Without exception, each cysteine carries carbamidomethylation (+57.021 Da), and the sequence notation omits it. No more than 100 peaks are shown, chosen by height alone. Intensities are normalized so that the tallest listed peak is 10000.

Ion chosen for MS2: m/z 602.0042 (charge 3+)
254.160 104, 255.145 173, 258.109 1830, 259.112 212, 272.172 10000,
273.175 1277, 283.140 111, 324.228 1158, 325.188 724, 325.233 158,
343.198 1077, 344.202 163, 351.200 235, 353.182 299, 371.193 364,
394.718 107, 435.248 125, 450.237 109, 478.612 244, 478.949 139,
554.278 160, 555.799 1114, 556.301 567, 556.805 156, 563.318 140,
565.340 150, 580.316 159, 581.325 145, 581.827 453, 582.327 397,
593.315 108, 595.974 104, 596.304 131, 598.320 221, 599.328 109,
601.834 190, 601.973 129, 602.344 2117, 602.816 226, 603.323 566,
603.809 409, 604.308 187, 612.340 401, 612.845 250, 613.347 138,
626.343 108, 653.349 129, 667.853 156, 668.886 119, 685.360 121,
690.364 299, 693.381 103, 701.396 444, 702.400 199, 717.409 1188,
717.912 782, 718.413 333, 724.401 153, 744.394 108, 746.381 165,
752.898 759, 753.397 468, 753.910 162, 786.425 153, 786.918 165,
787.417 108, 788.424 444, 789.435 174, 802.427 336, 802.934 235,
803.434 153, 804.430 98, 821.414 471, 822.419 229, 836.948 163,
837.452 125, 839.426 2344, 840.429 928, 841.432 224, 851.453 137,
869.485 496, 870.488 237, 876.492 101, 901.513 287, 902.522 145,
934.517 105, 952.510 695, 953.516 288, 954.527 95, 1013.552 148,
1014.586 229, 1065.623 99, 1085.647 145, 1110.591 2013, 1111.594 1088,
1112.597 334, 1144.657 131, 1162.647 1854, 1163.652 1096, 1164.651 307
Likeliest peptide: EAGLPLLPGSPGTVKDPR
Probability: 90%
Mods: none
Bond coverage: 7 of 17
Neutral mass: 1802.991 Da
Order not fixed by the main ion series: E1-G3, P8-S10, P11-D16, P17-R18
Peak annotations: 272.17: y2, 869.49: y8, 435.25: y8++, 1110.59: y11, 555.80: y11++, 612.34: y12++, 668.89: y13++, 717.41: y14++, 258.11: b3, 371.19: b4, 254.16: y2-H2O, 255.15: y2-NH3, 353.18: b4-H2O, 450.24: b5-H2O, 563.32: b6-H2O, 343.20: a4, 324.23: internal LPL, 598.32: internal PGTVKD, 259.11: b3 M+1, 273.18: y2 M+1, 325.23: internal LPL M+1, 344.20: a4 M+1, 556.30: y11++ M+1, 556.81: y11++ M+2, 599.33: internal PGTVKD M+1, 612.85: y12++ M+1, 613.35: y12++ M+2, 717.91: y14++ M+1, 718.41: y14++ M+2, 870.49: y8 M+1, 1111.59: y11 M+1, 1112.60: y11 M+2

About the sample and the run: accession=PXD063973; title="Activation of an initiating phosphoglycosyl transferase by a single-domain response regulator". The sample material stems from Myxococcus xanthus DK 1622. Conditions of this sample: strain: DK1622 background; material: cells. enzyme=trypsin. Recorded with HCD fragmentation (instrument: Orbitrap Exploris 480).